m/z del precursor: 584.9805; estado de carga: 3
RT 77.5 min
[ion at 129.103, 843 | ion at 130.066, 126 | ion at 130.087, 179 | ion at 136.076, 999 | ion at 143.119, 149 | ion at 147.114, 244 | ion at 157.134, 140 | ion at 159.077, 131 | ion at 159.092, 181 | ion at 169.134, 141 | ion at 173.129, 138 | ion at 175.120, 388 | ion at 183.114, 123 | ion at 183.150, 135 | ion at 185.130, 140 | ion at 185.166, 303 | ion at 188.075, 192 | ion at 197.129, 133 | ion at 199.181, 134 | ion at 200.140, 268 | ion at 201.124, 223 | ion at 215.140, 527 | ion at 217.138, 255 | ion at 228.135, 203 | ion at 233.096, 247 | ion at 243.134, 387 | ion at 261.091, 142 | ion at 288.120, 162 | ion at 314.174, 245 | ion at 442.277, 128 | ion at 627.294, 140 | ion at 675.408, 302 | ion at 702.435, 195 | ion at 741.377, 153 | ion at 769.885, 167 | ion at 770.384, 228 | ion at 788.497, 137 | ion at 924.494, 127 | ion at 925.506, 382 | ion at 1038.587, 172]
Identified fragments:
y1-H2O: 129.103
y1-NH3: 130.087
imm. Y: 136.076
y1: 147.114
a2: 233.096
b2: 261.091
internal-SAE: 288.120
internal-AEI: 314.174
y6: 675.408
y7: 788.497
y9: 1038.587
Suggested sequence: MENLNLSYLSAEIKK
P(correct): 90%
Lower-ranked matches: nothing close
PTMs: none | Calculated mass: 1751.9128 Da | Backbone bonds with an ion: 5 of 14 | Protein match: Polymerase nucleotidyl transferase domain-containing protein (KsCSTR_42030, Q1PXI6) | Residues: 1-15 | Stretches of unproven order: M1-E2, N3-L6, S7-Y8, S10-K14

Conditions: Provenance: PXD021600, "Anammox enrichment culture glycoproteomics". The study's record names Candidatus Kuenenia stuttgartensis and Candidatus Brocadia sapporoensis. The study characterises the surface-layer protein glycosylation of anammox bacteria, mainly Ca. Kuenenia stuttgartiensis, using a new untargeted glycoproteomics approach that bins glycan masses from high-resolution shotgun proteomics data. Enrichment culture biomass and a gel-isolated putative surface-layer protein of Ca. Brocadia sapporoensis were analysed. Experimental condition: material: enrichment culture biomass. The digestion used trypsin. Acquisition details: instrument Q Exactive, fragmentation HCD.